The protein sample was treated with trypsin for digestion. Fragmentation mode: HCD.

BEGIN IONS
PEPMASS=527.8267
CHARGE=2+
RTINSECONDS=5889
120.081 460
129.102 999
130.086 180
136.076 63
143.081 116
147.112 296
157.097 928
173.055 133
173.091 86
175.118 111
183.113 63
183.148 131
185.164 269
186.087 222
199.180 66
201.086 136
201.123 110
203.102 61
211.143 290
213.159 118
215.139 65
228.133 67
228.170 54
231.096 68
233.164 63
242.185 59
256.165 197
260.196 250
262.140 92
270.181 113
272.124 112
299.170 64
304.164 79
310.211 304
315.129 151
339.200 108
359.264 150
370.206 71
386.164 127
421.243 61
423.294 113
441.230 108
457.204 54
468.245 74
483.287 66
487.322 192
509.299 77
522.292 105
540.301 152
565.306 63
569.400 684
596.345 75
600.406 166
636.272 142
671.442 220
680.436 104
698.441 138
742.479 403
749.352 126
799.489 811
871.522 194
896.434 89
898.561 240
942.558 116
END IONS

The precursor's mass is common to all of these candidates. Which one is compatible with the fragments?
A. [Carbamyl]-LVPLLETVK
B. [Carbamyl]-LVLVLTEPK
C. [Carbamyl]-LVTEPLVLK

Choice C, [Carbamyl]-LVTEPLVLK. The b and y ion matches total 5 for A, 5 for B and 9 for C.

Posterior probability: 99%
Marked peaks:
ion	m/z
y1	147.112
y2	260.196
y3	359.264
y5	569.400
y6	698.441
y7	799.489
y8	898.561
b1	157.097
b2	256.165
y1-NH3	130.086
y2-H2O	242.185
y6-H2O	680.436
b3-H2O	339.200
b4-H2O	468.245
a1	129.102
a2	228.170
int. VT-H2O	183.113
int. PL-CO	183.148
int. LV-CO	185.164
int. VT	201.123
int. TE-CO	203.102
int. PL	211.143
int. LV	213.159
int. TE	231.096
int. PLV	310.211
int. PLVL	423.294
int. TEPL	441.230